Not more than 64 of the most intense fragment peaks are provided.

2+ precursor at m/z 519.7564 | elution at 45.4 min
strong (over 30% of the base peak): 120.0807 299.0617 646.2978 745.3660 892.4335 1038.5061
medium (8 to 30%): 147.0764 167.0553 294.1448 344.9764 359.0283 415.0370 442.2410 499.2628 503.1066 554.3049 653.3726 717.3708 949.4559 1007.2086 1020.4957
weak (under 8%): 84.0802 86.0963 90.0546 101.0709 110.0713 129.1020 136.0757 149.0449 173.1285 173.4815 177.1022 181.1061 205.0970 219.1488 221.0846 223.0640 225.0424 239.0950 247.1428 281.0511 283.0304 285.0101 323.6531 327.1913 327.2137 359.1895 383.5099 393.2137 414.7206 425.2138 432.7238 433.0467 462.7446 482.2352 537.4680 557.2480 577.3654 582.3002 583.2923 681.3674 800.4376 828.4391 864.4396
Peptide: RVADGM(ox)VFGA, 0.99
Modified residues: oxidation on M6 | Theoretical neutral mass: 1037.4964 Da | Intensity explained: 56% | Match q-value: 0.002 | Protein match: Poly [ADP-ribose] polymerase 1 (PARP1, P09874) | Taxon: Homo sapiens | Observed mass: 1037.498 Da | Residues whose order the peaks leave open: R1-A3
Peak identities: y1 (90.05) | imm(F) (120.08) | y2 (147.08) | internal FG-CO (177.10) | internal FG (205.10) | internal VF-CO (219.15) | internal VF (247.14) | y3 (294.14) | b6^2 (323.65) | b3 (327.21) | y4 (393.21) | b4-NH3 (425.21) | b4 (442.24) | b5-NH3 (482.24) | b5 (499.26) | b6-CH4SO (582.30) | b6 (646.30) | b7-CH4SO (681.37) | a7 (717.37) | b7 (745.37) | b8-CH4SO (828.44) | a8 (864.44) | b8 (892.43) | b9 (949.46) | parent (1038.51)

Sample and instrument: This sample is of Homo sapiens origin. Recorded for this sample: run type: fraction series; strain: SK-N-MC expressing HLA-A*02:01; material: cells; health: Ewing sarcoma; treatment: untreated; extract: HLA class I peptides (bb7.2 immunoprecipitation); fraction: 10. The peptides went into the measurement without being digested by a protease. Spectra from Orbitrap Fusion.